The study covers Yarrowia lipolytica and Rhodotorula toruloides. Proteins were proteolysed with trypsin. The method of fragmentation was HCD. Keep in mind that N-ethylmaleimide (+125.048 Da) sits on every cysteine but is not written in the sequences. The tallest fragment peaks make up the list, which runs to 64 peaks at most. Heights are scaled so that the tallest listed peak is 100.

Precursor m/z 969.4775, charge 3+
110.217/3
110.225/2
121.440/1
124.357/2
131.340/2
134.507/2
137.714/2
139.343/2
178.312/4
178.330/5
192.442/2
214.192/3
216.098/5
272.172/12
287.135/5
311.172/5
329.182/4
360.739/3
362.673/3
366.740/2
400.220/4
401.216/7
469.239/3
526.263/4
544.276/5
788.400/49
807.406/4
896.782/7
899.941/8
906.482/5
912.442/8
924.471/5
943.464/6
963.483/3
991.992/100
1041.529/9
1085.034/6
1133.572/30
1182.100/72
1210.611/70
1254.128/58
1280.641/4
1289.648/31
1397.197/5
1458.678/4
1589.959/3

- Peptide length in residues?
  Its length is 28 residues.

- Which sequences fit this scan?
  {"ISQASGPPSVPSPSRPYASQPTTPDEPR": "confident, 99%"}

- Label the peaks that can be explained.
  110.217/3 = unknown
110.225/2 = unknown
121.440/1 = unknown
124.357/2 = unknown
131.340/2 = unknown
134.507/2 = unknown
137.714/2 = unknown
139.343/2 = unknown
178.312/4 = unknown
178.330/5 = unknown
192.442/2 = unknown
214.192/3 = unknown
216.098/5 = internal SQ
272.172/12 = y2
287.135/5 = internal SQA
311.172/5 = b3-H2O
329.182/4 = b3
360.739/3 = unknown
362.673/3 = unknown
366.740/2 = unknown
400.220/4 = b4
401.216/7 = y3
469.239/3 = b5-H2O
526.263/4 = b6-H2O
544.276/5 = b6
788.400/49 = unknown
807.406/4 = b9-H2O
896.782/7 = unknown
899.941/8 = y16++
906.482/5 = b10-H2O
912.442/8 = y8
924.471/5 = b10
943.464/6 = y17++
963.483/3 = precursor-H2O+++
991.992/100 = y18++
1041.529/9 = y19++
1085.034/6 = y20++
1133.572/30 = y21++
1182.100/72 = y22++
1210.611/70 = y23++
1254.128/58 = y24++
1280.641/4 = y25-H2O++
1289.648/31 = y25++
1397.197/5 = y27++
1458.678/4 = y13
1589.959/3 = unknown